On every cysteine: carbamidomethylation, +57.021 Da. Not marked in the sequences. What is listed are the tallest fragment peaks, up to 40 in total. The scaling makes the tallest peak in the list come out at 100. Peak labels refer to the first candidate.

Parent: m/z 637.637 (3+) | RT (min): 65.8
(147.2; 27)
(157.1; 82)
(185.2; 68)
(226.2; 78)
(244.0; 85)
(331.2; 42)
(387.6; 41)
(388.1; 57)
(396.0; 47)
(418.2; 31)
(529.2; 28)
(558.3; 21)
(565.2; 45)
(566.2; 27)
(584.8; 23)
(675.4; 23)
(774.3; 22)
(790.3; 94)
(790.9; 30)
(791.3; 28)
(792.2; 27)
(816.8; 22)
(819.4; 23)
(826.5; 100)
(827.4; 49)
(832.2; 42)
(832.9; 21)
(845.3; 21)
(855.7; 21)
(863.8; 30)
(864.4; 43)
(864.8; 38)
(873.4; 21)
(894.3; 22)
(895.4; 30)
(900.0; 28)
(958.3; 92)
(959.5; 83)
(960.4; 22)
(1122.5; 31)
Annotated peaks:
mz,ion
147.2,y1
244.0,y2
331.2,y3
418.2,y4
565.2,y5
790.3,y7
864.4,y14²⁺
185.2,b2
958.3,b8
790.9,b13²⁺
226.2,y2-H2O
675.4,y6-H2O
157.1,a2
Peptide matches:
1) LAPRM[+15.9949]EEDYPQFSSPK (confident, 99%)
Modified residues: oxidation on M5; Elemental formula: C84H127N21O28S; Matched intensity: 44%; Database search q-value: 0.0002; Protein's organism: Mus musculus; Measured neutral mass: 1909.889 Da; Order not shown by the fragments: L1-A2, P3-D8, P10-Q11

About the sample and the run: The origin of the sample is Mus musculus. enzyme=trypsin. Fragment masses are of low resolution, good to about 0.5 m/z.